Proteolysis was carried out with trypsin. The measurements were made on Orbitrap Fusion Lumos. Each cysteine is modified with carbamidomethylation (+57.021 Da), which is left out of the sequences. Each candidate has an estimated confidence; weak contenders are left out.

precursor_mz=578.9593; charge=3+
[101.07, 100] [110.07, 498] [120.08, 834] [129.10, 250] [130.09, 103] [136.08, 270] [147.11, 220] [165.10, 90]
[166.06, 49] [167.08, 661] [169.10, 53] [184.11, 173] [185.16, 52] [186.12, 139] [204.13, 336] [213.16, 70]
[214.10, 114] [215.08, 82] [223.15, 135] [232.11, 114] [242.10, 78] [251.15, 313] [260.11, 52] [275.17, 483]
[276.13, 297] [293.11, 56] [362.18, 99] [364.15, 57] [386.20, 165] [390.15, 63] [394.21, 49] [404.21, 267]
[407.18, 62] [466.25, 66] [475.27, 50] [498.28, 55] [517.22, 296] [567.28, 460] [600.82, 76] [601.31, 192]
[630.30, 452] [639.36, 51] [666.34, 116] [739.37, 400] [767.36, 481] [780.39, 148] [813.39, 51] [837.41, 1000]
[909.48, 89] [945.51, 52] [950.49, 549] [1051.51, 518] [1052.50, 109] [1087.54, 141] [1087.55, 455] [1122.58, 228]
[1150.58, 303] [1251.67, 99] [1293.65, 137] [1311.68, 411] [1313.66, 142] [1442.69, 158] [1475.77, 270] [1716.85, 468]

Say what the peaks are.
y1 +K 147.11
y2 +G 204.13
y3 +A 275.17
y4 +E 404.21
y5 +Y 567.28
y6 +V 666.34
y7 +N 780.39
y8 +G 837.41
y9 +I 950.49
y10 +H 1087.55
y11^2+ +L 600.82
y13 +FQ 1475.77
b2 +QM 260.11
b3 +F 407.18
y1-H2O 129.10
y1-NH3 130.09
y2-H2O 186.12
y4-H2O 386.20
y12-NH3 1311.68
b2-H2O 242.10
b3-NH3 390.15
b4-H2O 517.22
b5-H2O 630.30
b6-H2O 767.36
b9-H2O 1051.51
b9-NH3 1052.50
b10-H2O 1150.58
b11-H2O 1313.66
b12-H2O 1442.69
a1 101.07
a2 232.11
LH-CO internal 223.15
LH internal 251.15
FQ internal 276.13
YE internal 293.11
YEA internal 364.15
imm H 110.07
imm F 120.08
imm Y 136.08

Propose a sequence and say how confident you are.
QMFQLHIGNVYEAGK, 99%

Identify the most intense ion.
m/z 837.41 is labelled y8, which refers to the last 8 residues (GNVYEAGK), charge 1+.